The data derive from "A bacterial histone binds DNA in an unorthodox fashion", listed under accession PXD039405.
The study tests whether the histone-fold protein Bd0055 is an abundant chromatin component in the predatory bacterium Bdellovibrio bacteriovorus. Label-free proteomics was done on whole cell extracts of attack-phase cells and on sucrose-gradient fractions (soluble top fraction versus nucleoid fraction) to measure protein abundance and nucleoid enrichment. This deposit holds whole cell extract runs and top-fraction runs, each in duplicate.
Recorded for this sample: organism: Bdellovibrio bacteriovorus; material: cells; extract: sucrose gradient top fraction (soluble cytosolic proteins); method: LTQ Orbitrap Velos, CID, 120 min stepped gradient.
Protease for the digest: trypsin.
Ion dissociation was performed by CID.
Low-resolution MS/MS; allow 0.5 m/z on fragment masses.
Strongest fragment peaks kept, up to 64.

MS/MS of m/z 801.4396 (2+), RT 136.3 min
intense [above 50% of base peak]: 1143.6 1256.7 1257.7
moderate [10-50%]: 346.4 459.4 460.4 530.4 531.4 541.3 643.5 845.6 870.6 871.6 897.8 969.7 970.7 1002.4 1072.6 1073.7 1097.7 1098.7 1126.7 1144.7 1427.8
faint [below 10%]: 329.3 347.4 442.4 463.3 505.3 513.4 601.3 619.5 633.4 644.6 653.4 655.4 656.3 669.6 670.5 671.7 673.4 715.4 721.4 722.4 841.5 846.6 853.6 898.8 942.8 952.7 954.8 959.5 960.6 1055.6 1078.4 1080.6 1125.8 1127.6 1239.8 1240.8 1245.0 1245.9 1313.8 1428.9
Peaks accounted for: 346.4 -> y3 +GNR, 459.4 -> y4 +L, 530.4 -> y5 +A, 643.5 -> y6 +L, 870.6 -> y8 +LN, 969.7 -> y9 +V, 1097.7 -> y10 +Q, 1245.0 -> y11 +F, 505.3 -> b4, 633.4 -> b5 +Q, 845.6 -> b7 +VL, 959.5 -> b8 +N, 1072.6 -> b9 +L, 1143.6 -> b10 +A, 1256.7 -> b11 +L, 1313.8 -> b12 +G, 1427.8 -> b13 +N, 329.3 -> y3-17, 442.4 -> y4-17, 513.4 -> y5-17, 853.6 -> y8-17, 952.7 -> y9-17, 1080.6 -> y10-17, 715.4 -> b6-17, 1055.6 -> b9-17, 1125.8 -> b10-18, 1126.7 -> b10-17, 1239.8 -> b11-17, 460.4 -> y4 isotope, 531.4 -> y5 isotope, 644.6 -> y6 isotope, 846.6 -> b7 isotope, 871.6 -> y8 isotope, 960.6 -> b8 isotope, 970.7 -> y9 isotope, 1073.7 -> b9 isotope, 1098.7 -> y10 isotope, 1127.6 -> b10-17 isotope, 1144.7 -> b10 isotope, 1240.8 -> b11-17 isotope, 1245.9 -> y11 isotope, 1257.7 -> b11 isotope, 1428.9 -> b13 isotope
First choice: DIEFQVLNLALGNR, 99%
Calculated monoisotopic mass: 1600.8573 Da
Intensity explained: 82%
From protein: Glycosyltransferase (B9G79_14890, A0A1Z3NBD5)
Location: 276-289
Stretches of unproven order: D1-E3